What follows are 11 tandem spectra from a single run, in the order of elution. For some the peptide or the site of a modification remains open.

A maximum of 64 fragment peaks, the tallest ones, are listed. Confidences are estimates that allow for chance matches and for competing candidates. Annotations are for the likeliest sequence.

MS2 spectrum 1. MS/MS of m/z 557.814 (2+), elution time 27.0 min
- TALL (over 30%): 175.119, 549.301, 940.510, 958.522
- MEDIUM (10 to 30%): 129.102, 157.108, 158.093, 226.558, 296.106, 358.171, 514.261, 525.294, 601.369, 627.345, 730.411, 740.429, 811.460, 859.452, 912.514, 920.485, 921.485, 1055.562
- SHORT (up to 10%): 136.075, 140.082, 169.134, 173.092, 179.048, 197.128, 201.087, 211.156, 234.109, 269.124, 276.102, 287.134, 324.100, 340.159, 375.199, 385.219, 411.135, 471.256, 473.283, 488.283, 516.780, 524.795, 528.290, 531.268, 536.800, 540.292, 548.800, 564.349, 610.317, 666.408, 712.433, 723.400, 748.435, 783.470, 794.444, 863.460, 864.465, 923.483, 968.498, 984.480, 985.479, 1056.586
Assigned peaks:
y1	175.12
y3	375.20
y4	488.28
y5	601.37
y6	730.41
y7	859.45
y8	958.52
b3	385.22
b4	514.26
b5	627.35
b6	740.43
b7	811.46
b8	940.51
y1-H2O	157.11
y1-NH3	158.09
y2-NH3	287.13
y3-NH3	358.17
y4-NH3	471.26
b5-NH3	610.32
b6-NH3	723.40
b7-NH3	794.44
b8-NH3	923.48
a6	712.43
a7	783.47
a8	912.51
p-NH3++	549.30
int(AE-CO)	173.09
int(AE)	201.09
Match: RVEEIIAER - near certain, 99%

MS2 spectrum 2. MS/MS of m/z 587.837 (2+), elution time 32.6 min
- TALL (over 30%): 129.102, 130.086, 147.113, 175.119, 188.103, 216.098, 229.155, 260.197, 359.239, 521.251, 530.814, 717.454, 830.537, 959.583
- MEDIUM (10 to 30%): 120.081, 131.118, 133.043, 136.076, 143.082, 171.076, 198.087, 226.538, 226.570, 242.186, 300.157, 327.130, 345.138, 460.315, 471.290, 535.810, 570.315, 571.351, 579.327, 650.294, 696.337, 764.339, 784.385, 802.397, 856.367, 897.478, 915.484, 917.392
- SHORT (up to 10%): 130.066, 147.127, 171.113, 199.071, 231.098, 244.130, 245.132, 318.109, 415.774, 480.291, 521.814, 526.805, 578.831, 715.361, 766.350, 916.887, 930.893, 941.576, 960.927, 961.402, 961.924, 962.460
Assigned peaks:
y1	147.11
y2	260.20
y4	460.32
y6	717.45
y7	830.54
y7++	415.77
y8	959.58
y8++	480.29
y9++	530.81
b2	216.10
b3	345.14
b6	715.36
b7	802.40
b8	915.48
y1-H2O	129.10
y1-NH3	130.09
y2-H2O	242.19
y5-H2O	571.35
y8-H2O	941.58
y8-H2O++	471.29
y9-H2O++	521.81
b2-H2O	198.09
b2-NH3	199.07
b3-H2O	327.13
b7-H2O	784.39
b8-H2O	897.48
a2	188.10
p-H2O++	578.83
p-NH3++	579.33
int(TE)	231.10
Match: NTELKESILK - near certain, 99%

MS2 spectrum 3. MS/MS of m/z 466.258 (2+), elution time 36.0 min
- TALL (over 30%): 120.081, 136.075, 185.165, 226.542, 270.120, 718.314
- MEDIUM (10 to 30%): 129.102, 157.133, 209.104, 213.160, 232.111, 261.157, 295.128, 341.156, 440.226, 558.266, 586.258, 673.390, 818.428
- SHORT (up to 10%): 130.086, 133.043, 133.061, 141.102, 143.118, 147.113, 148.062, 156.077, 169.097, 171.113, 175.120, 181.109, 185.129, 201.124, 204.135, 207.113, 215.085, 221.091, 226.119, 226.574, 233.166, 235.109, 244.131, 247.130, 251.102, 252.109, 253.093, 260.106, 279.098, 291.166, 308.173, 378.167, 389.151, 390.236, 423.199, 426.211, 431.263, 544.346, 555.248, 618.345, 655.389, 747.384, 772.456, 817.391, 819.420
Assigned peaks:
y1	147.11
y2	204.14
y3	291.17
y4	390.24
y6	618.35
y7	747.38
y8	818.43
b2	185.13
y1-H2O	129.10
y1-NH3	130.09
a2	157.13
Match: LAEDLVSGK - very likely, 90%

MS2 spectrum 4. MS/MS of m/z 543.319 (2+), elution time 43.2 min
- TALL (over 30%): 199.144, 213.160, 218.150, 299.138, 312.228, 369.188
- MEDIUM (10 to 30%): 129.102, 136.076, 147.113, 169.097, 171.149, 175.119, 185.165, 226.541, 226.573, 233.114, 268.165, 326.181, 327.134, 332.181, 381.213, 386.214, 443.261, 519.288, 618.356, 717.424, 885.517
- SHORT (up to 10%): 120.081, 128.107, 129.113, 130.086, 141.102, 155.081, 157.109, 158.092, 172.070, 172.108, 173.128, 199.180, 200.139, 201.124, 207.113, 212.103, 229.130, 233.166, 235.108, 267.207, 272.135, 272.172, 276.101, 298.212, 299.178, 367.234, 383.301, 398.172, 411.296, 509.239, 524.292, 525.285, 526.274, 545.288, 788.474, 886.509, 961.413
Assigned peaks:
y1	175.12
y5	519.29
y6	618.36
y7	717.42
y9	885.52
y9++	443.26
b2	201.12
y1-H2O	157.11
y1-NH3	158.09
a2	173.13
imm(R)	129.11
Match: VTPAVVGSISR - very likely, 90%

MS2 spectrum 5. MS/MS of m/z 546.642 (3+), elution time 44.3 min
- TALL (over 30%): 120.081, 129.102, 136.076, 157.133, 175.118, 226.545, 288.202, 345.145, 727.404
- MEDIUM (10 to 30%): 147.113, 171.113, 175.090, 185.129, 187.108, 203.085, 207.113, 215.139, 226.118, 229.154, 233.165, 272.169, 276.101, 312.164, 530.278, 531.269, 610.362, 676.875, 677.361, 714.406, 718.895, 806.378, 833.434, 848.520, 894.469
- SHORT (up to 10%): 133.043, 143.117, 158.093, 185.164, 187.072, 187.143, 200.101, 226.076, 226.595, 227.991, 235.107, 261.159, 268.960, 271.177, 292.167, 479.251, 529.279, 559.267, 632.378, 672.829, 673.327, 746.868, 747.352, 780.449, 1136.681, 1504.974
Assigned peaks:
y1	147.11
y5	610.36
y10	1136.68
y12++	676.88
y13++	727.40
b2	185.13
b6	559.27
y1-H2O	129.10
y13-NH3++	718.90
a2	157.13
imm(Y)	136.08
Match: ALTSEGKDLLTAYKK - very likely, 90%

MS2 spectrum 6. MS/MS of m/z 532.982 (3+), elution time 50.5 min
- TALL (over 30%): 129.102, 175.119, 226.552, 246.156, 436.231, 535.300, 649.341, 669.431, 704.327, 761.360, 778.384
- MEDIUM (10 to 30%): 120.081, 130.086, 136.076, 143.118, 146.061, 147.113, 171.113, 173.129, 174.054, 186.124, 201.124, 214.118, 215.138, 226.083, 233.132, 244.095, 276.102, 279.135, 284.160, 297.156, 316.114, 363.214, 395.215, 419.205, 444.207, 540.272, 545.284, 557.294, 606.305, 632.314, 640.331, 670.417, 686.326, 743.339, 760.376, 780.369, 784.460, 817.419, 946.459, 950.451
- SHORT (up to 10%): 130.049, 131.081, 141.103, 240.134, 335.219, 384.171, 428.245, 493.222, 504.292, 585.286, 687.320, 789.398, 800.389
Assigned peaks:
y1	147.11
y6	669.43
y6++	335.22
y7	784.46
y1-H2O	129.10
y1-NH3	130.09
b3-H2O	240.13
a2	131.08
Match: ASVKDAIKDPQALIK - toss-up, 60% or another sequence or form - toss-up, 40%

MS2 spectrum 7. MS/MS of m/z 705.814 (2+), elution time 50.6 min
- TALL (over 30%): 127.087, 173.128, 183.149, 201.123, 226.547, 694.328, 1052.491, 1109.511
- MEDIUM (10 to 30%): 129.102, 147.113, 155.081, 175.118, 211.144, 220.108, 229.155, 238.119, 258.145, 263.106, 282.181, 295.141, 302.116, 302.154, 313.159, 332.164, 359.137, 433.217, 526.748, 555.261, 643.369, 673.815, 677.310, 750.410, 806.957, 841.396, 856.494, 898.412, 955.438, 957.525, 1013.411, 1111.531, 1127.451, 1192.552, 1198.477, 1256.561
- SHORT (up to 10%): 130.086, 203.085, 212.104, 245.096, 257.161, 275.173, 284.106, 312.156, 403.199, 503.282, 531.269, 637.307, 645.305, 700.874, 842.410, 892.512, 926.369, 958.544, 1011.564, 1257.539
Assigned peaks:
y1	175.12
y5	433.22
y7	637.31
y8	694.33
y9	841.40
y10	898.41
y11	955.44
y12	1052.49
y12++	526.75
y13	1109.51
y13++	555.26
y14	1256.56
y15++	677.31
b2	155.08
b3	302.12
b4	359.14
y14-CH4SO	1192.55
y15-CH4SO++	645.31
b3-CH4SO	238.12
b3-H2O	284.11
b4-CH4SO	295.14
a2	127.09
p-CH4SO++	673.82
int(GPG)	212.10
Match: GPM[+15.9949]GPGGFGGFGGSGR - near certain, 99%

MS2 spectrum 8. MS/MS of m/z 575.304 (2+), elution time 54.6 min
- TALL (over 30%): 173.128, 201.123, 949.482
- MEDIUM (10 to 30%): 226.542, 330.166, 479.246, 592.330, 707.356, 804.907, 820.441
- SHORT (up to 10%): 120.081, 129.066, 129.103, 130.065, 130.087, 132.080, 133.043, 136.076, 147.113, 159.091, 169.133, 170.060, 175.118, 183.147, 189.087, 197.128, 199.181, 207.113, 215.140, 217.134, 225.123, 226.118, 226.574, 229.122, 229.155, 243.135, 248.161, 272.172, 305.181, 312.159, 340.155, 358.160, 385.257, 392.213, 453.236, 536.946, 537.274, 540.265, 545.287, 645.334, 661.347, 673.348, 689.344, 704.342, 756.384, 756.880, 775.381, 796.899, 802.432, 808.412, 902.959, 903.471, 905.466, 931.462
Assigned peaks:
y1	147.11
y2	248.16
y3	305.18
y4	392.21
y5	479.25
y6	592.33
y7	707.36
y8	820.44
y9	949.48
b2	201.12
b3	330.17
y1-H2O	129.10
y1-NH3	130.09
y7-H2O	689.34
y8-H2O	802.43
b3-H2O	312.16
b5-H2O	540.27
a2	173.13
int(LE-CO)	215.14
int(LE-H2O)	225.12
int(LE)	243.14
int(EID)	358.16
Match: SLEIDLSSGTK - near certain, 99%

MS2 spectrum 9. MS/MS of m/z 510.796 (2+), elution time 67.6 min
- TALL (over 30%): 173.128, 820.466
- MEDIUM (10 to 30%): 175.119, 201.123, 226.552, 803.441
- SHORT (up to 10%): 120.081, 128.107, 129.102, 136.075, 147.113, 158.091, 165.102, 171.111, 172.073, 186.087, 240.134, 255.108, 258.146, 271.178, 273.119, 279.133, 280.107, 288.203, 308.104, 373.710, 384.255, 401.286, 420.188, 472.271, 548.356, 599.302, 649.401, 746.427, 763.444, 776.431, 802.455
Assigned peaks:
y1	175.12
y2	288.20
y3	401.29
y4	548.36
y5	649.40
y6	763.44
y7	820.47
b2	201.12
b3	258.15
y1-NH3	158.09
y2-NH3	271.18
y3-NH3	384.26
y6-NH3	746.43
y6-NH3++	373.71
y7-H2O	802.46
y7-NH3	803.44
b3-H2O	240.13
a2	173.13
int(LG)	171.11
int(GN)	172.07
int(GNT-H2O)	255.11
int(GNT)	273.12
int(GNTF)	420.19
imm(F)	120.08
Match: SLGNTFLLR - near certain, 99%

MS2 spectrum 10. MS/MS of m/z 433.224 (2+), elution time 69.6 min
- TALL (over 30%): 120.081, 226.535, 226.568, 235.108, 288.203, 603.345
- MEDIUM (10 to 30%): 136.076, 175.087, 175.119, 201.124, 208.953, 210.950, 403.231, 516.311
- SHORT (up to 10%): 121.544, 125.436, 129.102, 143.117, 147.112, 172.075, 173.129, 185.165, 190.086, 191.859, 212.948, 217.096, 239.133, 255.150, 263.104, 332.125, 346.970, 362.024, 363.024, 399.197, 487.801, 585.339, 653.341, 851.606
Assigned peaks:
y1	175.12
y2	288.20
y3	403.23
y4	516.31
y5	603.35
b2	263.10
y5-H2O	585.34
b3-H2O	332.13
a2	235.11
int(SI-CO)	173.13
int(SI)	201.12
imm(F)	120.08
Match: DFSIDLR - toss-up, 50% or DFSIDIR - toss-up, 50%
The sequence fits with Ile and with Leu.

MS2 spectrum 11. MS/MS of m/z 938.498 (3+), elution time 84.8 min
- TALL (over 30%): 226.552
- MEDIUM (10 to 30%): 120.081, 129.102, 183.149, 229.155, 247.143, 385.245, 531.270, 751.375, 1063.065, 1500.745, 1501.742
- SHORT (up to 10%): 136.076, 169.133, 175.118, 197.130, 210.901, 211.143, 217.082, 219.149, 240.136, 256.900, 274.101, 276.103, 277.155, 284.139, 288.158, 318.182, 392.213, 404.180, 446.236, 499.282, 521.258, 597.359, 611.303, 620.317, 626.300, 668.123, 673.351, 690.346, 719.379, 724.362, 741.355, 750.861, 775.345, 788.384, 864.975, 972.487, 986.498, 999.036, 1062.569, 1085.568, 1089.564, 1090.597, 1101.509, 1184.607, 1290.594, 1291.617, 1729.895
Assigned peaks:
y4	392.21
y5	521.26
y6	620.32
y7	719.38
y11	1089.56
y16++	864.98
y20++	1062.57
b2	247.14
b3	318.18
b5++	288.16
b6	690.35
b9	972.49
b10	1085.57
y1-H2O	129.10
a2	219.15
imm(F)	120.08
y20++ iso1	1063.07
Match: VFAEKDPANLPWKDLGVDVVVESTGK - very likely, 90%

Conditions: This sample is of Fervidobacterium changbaicum origin. Sample details: strain: CBS-1; genome: CP026721. Proteins were proteolysed with trypsin. The instrument in this experiment was Orbitrap Exploris 480.